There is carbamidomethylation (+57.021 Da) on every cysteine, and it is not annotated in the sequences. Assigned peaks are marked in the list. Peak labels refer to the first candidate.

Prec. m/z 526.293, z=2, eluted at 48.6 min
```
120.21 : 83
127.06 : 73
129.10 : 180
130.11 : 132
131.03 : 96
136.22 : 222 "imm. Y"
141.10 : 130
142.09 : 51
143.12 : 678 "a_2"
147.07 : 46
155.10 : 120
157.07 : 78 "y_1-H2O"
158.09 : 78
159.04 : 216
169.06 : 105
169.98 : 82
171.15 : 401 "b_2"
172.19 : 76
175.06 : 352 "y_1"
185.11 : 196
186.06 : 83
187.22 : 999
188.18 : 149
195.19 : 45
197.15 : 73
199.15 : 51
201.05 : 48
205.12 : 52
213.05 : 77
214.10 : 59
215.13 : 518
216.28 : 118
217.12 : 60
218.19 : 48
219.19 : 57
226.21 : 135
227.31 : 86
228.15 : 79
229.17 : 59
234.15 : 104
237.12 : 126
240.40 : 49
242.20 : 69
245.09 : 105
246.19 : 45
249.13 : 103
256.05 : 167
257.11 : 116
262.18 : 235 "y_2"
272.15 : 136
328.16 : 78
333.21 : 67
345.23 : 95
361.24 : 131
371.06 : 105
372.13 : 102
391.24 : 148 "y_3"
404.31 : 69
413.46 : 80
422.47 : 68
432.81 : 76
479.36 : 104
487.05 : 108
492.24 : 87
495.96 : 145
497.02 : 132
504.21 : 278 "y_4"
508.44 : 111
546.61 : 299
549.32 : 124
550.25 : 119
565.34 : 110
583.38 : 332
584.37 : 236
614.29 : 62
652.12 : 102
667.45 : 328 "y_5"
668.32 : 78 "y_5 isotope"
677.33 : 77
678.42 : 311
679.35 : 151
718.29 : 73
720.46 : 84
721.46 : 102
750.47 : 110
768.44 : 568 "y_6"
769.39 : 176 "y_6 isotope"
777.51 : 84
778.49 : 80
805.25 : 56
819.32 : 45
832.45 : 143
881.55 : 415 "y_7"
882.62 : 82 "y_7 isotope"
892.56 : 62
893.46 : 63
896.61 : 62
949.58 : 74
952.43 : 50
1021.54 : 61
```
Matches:
1) AVITYLESR (prob. 99%)
Mods: none; Formula: C47H78N12O15; Monoisotopic mass: 1050.5710 Da; Matched intensity: 29%; Bond coverage: 7 of 8; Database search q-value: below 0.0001; Protein: Two-component system response regulator (MSMEI_0957, I7FXE1); Organism: Mycolicibacterium smegmatis; Neutral mass: 1050.571 Da; Order not fixed by the main ion series: A1-V2

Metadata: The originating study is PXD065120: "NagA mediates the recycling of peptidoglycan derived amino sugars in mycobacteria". The analysed material came from Mycolicibacterium smegmatis. The sample: material: whole cells; medium: Middlebrook 7H9; time: mid-exponential phase (OD600 0.8); genotype: wild type. Proteolysis: trypsin. The instrument used was Orbitrap Fusion. Fragment masses are of low resolution, good to about 0.5 m/z.